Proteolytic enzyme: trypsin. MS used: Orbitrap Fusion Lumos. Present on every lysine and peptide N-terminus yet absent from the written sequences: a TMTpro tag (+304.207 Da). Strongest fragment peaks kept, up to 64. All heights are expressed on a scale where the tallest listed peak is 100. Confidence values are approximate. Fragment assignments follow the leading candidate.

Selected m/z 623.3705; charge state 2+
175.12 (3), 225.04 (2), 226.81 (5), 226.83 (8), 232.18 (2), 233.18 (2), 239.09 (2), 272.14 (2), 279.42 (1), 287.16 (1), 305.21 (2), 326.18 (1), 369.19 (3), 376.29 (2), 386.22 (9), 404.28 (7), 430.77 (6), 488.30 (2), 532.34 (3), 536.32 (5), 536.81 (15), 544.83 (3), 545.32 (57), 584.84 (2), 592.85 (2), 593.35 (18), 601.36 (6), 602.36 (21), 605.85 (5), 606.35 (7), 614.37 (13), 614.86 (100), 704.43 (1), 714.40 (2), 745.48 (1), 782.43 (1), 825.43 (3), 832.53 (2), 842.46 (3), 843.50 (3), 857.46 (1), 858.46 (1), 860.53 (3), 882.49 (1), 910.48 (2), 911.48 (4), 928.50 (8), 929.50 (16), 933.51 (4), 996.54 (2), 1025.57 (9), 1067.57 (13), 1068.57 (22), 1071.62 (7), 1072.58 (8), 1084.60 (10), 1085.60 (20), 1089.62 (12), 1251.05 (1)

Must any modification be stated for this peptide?
No modifications to list.

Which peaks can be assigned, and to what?
175.12 (y1), 272.14 (y2-NH3), 305.21 (intact tag), 369.19 (y3-NH3), 376.29 (a1), 386.22 (y3), 404.28 (b1), 430.77 (b5++), 532.34 (b2), 536.32 (b7++), 614.37 (parent-H2O++), 614.86 (parent-NH3++), 704.43 (b4), 714.40 (y6), 825.43 (y7-NH3), 832.53 (a5), 842.46 (y7), 843.50 (b5-NH3), 860.53 (b5), 1071.62 (b7)

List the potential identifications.
VQTARPNR 95%

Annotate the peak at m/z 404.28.
m/z 404.28 represents b1, namely the first residue (V), charge 1+.

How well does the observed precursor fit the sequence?
Calc. m/z 623.3710, error -0.8 ppm.

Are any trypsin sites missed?
Missed sites: 0.

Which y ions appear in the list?
y1, y3, y6 and y7.